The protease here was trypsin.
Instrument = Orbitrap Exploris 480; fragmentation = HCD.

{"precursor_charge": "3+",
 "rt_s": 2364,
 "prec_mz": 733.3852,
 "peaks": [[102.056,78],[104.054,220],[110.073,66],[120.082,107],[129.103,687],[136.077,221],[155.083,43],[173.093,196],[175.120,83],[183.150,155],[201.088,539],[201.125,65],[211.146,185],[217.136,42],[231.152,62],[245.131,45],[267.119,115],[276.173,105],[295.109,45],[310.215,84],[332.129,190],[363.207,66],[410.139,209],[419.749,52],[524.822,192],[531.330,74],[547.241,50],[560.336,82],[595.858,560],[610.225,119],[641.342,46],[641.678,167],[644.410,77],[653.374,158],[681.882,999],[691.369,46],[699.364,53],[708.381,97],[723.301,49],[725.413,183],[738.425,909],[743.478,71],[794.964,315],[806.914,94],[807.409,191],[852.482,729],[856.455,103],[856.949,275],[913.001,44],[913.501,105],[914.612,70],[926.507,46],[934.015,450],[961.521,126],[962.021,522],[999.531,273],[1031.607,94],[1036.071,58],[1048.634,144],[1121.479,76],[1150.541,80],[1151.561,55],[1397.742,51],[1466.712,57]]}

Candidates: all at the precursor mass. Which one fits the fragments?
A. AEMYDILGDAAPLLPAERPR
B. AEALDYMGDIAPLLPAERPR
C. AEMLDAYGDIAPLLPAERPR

Answer: A

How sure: 99%
Ion assignments: 102.056 Imm-E; 104.054 Imm-M; 136.077 Imm-Y; 173.093 a2; 175.120 y1; 183.150 int(PL-28); 201.088 b2; 211.146 int(PL); 332.129 b3; 363.207 y6(2+); 410.139 int(MYD); 419.749 y7(2+); 524.822 y9(2+); 560.336 y10(2+); 595.858 y11(2+); 610.225 b5; 653.374 y12(2+); 681.882 y13(2+); 708.381 y6-17; 723.301 b6; 725.413 y6; 738.425 y14(2+); 794.964 y15(2+); 852.482 y16(2+); 934.015 y17(2+); 999.531 y18(2+); 1031.607 y9-17; 1048.634 y9